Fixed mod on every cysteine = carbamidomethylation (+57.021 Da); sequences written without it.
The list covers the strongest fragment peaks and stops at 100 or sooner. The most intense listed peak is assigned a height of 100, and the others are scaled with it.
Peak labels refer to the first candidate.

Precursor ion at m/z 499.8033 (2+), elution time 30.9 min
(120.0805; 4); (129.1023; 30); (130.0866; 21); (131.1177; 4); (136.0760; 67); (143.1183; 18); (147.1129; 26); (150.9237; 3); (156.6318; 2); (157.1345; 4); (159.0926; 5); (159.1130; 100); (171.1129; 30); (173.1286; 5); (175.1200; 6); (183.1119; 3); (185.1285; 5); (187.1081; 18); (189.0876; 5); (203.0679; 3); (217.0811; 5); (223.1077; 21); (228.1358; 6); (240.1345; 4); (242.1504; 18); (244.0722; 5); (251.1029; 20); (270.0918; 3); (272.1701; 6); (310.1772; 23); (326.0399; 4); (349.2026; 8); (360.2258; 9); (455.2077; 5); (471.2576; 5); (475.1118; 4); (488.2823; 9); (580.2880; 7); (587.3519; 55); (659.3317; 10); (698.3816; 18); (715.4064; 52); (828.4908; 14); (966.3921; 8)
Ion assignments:
* 147.1129 = y1 +K
* 360.2258 = y3 +NV
* 488.2823 = y4 +Q
* 587.3519 = y5 +V
* 715.4064 = y6 +Q
* 828.4908 = y7 +I
* 171.1129 = b2 +VA
* 129.1023 = y1-H2O
* 130.0866 = y1-NH3
* 471.2576 = y4-NH3
* 698.3816 = y6-NH3
* 143.1183 = a2
Plausible peptides:
- VAIQVQNVK (secure)
Modified residues: none | Elemental formula: C44H79N13O13 | Calculated mass: 997.5920 Da | Precursor error: +0.0 ppm | Explained intensity: 42% | Backbone bonds with an ion: 6 of 8 | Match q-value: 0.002 | From protein: Nucleus export protein BRR6, putative (PF3D7_1223200, Q8I5I4) | Residues: 222-230 | Organism: Plasmodium falciparum

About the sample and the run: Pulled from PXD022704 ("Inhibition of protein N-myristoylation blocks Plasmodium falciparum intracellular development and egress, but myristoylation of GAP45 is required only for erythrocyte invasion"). Organism of origin: Plasmodium falciparum 3D7. The peptides come from proteins digested with trypsin. Mass spectrometer: Q Exactive.